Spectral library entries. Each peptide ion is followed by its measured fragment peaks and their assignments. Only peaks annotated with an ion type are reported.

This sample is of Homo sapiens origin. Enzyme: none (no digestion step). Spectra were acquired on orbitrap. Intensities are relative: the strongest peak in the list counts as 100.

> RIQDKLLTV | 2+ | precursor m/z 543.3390
839.55 | 100 [a7]
867.54 | 90 [b7]
754.46 | 73 [b6]
736.45 | 69 [b6-H2O]
86.10 | 62 [imm. L/I]
219.13 | 48 [y2]
950.58 | 41 [b8-H2O]
940.59 | 36 [a8]
641.37 | 35 [b5]
513.28 | 31 [b4]
726.46 | 30 [a6]
968.59 | 15 [b8]
201.12 | 15 [y2-H2O]
84.08 | 8 [imm. K-NH3]
118.09 | 5 [y1]
112.09 | 5 [imm. R-NH3]
84.05 | 4 [imm. Q-NH3]
398.26 | 4 [b3]
How sure: 99%

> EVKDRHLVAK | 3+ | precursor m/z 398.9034
860.47 | 100 [b7-H2O]
129.10 | 99 [y1-H2O]
84.08 | 88 [imm. K-NH3]
959.55 | 82 [b8-H2O]
966.59 | 55 [y8]
130.09 | 52 [y1-NH3]
110.07 | 46 [imm. H]
747.39 | 45 [b6-H2O]
1030.58 | 41 [b9-H2O]
147.11 | 38 [y1]
201.12 | 37 [a2]
1048.59 | 34 [b9]
838.49 | 32 [y7]
218.15 | 27 [y2]
820.48 | 21 [y7-H2O]
1065.66 | 20 [y9]
86.10 | 18 [imm. L/I]
88.04 | 18 [imm. D]
723.47 | 12 [y6]
84.04 | 12 [imm. E-H2O]
102.06 | 11 [a1]
454.23 | 9 [b4-H2O]
200.14 | 8 [y2-H2O]
317.22 | 8 [y3]
610.33 | 7 [b5-H2O]
475.29 | 6 [y8-NH3^2]
430.30 | 5 [y4]
211.11 | 5 [b2-H2O]
How sure: 99%

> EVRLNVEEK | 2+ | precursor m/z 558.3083
1115.62 | 100 [p]
840.46 | 29 [b7]
969.50 | 16 [b8]
986.56 | 14 [y8]
147.11 | 12 [y1]
258.15 | 12 [y2-H2O]
711.42 | 11 [b6]
129.10 | 10 [y1-H2O]
276.16 | 10 [y2]
683.42 | 7 [a6]
102.06 | 7 [a1]
812.46 | 7 [a7]
130.09 | 6 [y1-NH3]
941.51 | 6 [a8]
84.08 | 6 [imm. K-NH3]
612.35 | 6 [b5]
387.19 | 3 [y3-H2O]
822.44 | 3 [b7-H2O]
86.10 | 3 [imm. L/I]
84.05 | 2 [imm. E-H2O]
201.12 | 2 [a2]
385.22 | 1 [b3]
594.34 | 1 [b5-H2O]
405.20 | 1 [y3]
618.32 | 1 [y5]
693.41 | 1 [b6-H2O]
731.40 | 1 [y6]
How sure: 99%

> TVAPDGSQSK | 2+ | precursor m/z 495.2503
718.34 | 100 [y7]
173.13 | 77 [a2]
201.12 | 56 [b2]
129.10 | 44 [y1-H2O]
621.28 | 16 [y6]
506.26 | 15 [y5]
147.11 | 15 [y1]
84.08 | 13 [imm. K-NH3]
70.07 | 12 [imm. P]
72.08 | 11 [imm. V]
130.09 | 10 [y1-NH3]
272.16 | 10 [b3]
74.06 | 8 [a1]
101.07 | 5 [imm. Q]
141.10 | 4 [internal AP-CO]
169.10 | 3 [internal AP]
84.05 | 3 [imm. Q-NH3]
771.36 | 3 [y8-H2O]
213.09 | 2 [internal PD]
185.09 | 2 [internal PD-CO]
449.24 | 2 [y4]
How sure: 98%

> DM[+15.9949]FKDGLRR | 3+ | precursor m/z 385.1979
501.32 | 100 [y4]
891.52 | 80 [y7]
974.55 | 25 [y8-CH4SO]
175.12 | 21 [y1]
744.45 | 20 [y6]
616.36 | 14 [y5]
199.07 | 9 [b2-CH4SO]
120.08 | 8 [imm. F]
88.04 | 7 [a1]
84.08 | 5 [imm. K-NH3]
437.75 | 5 [y7-NH3^2]
589.26 | 5 [b5-CH4SO]
86.10 | 5 [imm. L/I]
346.86 | 4 [y8^3]
263.07 | 4 [b2]
242.65 | 4 [y4-NH3^2]
112.09 | 3 [imm. R-NH3]
653.26 | 3 [b5]
599.33 | 3 [y5-NH3]
379.53 | 2 [p-NH3^3]
437.26 | 2 [y7-H2O^2]
391.20 | 2 [internal FKD]
538.23 | 2 [b4]
474.24 | 1 [b4-CH4SO]
314.19 | 1 [y2-NH3]
How sure: 99%